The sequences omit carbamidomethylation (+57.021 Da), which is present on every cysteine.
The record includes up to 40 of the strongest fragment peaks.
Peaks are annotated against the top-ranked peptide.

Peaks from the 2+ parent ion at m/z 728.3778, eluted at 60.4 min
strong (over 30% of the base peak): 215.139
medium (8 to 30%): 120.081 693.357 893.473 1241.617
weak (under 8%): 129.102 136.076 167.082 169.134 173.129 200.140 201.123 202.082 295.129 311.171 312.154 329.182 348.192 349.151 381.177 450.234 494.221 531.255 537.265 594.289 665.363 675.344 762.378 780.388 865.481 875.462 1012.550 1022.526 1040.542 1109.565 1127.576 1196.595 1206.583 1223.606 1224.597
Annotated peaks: y2 = 215.139, imm. F = 120.081, b12 = 1241.617, b9 = 893.473, b7 = 693.357, b10 = 1040.542, b8 = 780.388, b12-NH3 = 1224.597, b11-H2O = 1109.565, y3 = 329.182, b11 = 1127.576, b12-H2O = 1223.606, b8-H2O = 762.378, b9-H2O = 875.462, imm. Y = 136.076, a7 = 665.363, y3-NH3 = 312.154, a9 = 865.481, FSN internal = 349.151, b5 = 537.265, b10-H2O = 1022.526, b7-H2O = 675.344, SL internal = 201.123, y3-H2O = 311.171, SN internal = 202.082, a10 = 1012.550, b4 = 450.234, b6 = 594.289, SLF internal = 348.192, SL-CO internal = 173.129, b2 = 200.140
Best hit: KASYSGVSLFSNPV 99%
Mods: none
Calculated monoisotopic mass: 1454.7405 Da
Mass error: +0.3 ppm
Bonds covered: 10 of 13
From protein: Decorin (DCN, P07585)
Location: 321-334
Species: Homo sapiens
Measured neutral mass: 1454.741 Da
Cleavage: one end was not made by the enzyme
Stretches of unproven order: K1-A2, S3-Y4, P13-V14

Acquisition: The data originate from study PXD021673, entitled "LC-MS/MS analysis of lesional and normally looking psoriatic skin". Sample organism: Homo sapiens. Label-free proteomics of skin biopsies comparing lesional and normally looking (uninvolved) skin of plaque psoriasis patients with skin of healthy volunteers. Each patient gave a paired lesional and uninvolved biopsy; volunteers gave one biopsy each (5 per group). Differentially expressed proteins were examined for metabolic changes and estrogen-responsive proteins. Experimental condition: material: healthy skin; clinical group: healthy volunteer. Proteins were digested with trypsin. Measured on Q Exactive (HCD).